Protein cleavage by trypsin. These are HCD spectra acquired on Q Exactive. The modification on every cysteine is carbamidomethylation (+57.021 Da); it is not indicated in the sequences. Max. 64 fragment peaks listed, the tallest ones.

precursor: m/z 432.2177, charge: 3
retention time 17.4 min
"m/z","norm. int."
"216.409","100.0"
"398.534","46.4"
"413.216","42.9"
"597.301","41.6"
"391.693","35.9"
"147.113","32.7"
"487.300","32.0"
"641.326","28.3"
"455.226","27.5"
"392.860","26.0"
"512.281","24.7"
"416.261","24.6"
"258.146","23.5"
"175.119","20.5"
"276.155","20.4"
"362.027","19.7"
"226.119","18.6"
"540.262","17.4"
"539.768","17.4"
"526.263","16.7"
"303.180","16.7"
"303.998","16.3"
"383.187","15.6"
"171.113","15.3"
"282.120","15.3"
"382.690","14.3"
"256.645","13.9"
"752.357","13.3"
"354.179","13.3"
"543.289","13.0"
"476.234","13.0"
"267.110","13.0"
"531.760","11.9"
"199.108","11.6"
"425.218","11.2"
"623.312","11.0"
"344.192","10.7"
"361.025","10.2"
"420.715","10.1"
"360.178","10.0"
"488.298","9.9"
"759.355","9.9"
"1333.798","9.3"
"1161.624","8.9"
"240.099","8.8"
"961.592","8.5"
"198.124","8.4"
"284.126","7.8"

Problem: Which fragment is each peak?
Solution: {"y1": 147.113, "y2": 276.155, "y3": 413.216, "y4": 512.281, "y4^2": 256.645, "y5": 641.326, "y7^2": 420.715, "y10^2": 597.301, "y10^3": 398.534, "b2": 199.108, "b4": 455.226, "b5": 526.263, "y2-H2O": 258.146, "y5-H2O": 623.312, "y6-NH3": 752.357, "y8-NH3^2": 476.234, "y9-H2O^2": 539.768, "y9-NH3^2": 540.262, "a2": 171.113, "int PQ-CO": 198.124, "int PQ": 226.119, "int HE": 267.110, "int PQQ": 354.179, "int PQQA": 425.218}

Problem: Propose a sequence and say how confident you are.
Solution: TPQQAQEVHEK
Confidence: 0.99